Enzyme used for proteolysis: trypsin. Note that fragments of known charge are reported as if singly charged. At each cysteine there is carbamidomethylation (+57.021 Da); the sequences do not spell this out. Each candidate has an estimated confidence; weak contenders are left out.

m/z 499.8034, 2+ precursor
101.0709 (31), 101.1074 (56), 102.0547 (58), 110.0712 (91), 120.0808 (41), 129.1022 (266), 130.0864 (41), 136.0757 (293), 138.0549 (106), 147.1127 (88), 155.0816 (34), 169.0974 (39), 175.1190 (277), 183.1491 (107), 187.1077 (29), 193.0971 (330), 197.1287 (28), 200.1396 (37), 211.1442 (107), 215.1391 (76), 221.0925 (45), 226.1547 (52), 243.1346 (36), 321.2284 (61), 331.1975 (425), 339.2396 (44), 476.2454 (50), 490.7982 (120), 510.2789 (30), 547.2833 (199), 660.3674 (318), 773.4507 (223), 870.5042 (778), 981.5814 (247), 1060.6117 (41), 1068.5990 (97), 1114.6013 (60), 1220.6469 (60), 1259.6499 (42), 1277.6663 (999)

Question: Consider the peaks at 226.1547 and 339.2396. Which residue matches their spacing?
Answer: Peak-to-peak difference 113.0849; matches leucine or isoleucine (L/I), residue mass 113.0841.

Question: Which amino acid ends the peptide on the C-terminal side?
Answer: Arginine, written R.

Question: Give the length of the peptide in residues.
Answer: 9 residues in total.

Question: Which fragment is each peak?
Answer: y1 at 175.1190; y4 at 476.2454; y5 at 547.2833; y6 at 660.3674; y7 at 773.4507; y8 at 870.5042; b2 at 226.1547; b3 at 339.2396; b3-H2O at 321.2284; a1 at 101.1074; precursor-H2O²⁺ at 490.7982; E immonium at 102.0547

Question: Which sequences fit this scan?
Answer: KPLIATAER, almost certain

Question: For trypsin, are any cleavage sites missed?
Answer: No.

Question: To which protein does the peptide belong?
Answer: Cullin-4 (LOC104211991, A0A1U7VB00, Nicotiana sylvestris), residues 346 to 354; the same sequence is also encoded elsewhere (other genes: 1).

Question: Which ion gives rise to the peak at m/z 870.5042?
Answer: The ion at m/z 870.5042 is y8, corresponding to the last 8 residues (PLIATAER), charge 1+.